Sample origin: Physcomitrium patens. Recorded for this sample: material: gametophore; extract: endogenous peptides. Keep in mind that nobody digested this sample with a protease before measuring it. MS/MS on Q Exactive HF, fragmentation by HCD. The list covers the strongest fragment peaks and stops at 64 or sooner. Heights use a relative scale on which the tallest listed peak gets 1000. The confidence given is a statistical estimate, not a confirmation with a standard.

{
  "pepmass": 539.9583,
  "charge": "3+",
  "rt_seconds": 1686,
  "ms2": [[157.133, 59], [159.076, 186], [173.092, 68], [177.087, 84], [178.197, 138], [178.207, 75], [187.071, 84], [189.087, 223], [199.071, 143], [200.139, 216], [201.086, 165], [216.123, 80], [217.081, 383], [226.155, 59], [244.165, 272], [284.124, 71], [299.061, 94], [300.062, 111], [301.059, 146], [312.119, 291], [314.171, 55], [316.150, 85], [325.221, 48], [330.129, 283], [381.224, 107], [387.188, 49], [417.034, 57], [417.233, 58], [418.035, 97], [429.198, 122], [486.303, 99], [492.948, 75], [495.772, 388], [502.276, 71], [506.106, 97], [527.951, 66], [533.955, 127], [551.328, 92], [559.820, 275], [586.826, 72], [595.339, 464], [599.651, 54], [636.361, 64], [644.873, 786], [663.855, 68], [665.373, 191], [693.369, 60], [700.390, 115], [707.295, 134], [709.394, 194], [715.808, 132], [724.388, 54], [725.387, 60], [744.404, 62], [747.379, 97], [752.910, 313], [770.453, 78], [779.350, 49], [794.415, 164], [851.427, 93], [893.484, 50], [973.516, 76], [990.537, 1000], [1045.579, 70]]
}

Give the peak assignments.
a2 = 173.092, SE-CO internal = 189.087, SE-H2O internal = 199.071, AK internal = 200.139, b2 = 201.086, SE internal = 217.081, y2-H2O = 226.155, y2 = 244.165, b3-H2O = 312.119, SEV internal = 316.150, KPV internal = 325.221, b3 = 330.129, y3 = 381.224, SEVA internal = 387.188, b4 = 429.198, y9++ = 495.772, y14+++ = 502.276, precursor-H2O+++ = 533.955, y5 = 551.328, y10++ = 559.820, y11-NH3++ = 586.826, y11++ = 595.339, y12-NH3++ = 636.361, y12++ = 644.873, y6 = 665.373, y13-H2O++ = 700.390, y13++ = 709.394, b7 = 725.387, y14-NH3++ = 744.404, y14++ = 752.910, y7 = 794.415, y8 = 893.484, y9-NH3 = 973.516, y9 = 990.537

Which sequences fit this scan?
1) (ac)-ASEVAKPVENGIHPK: high, 99%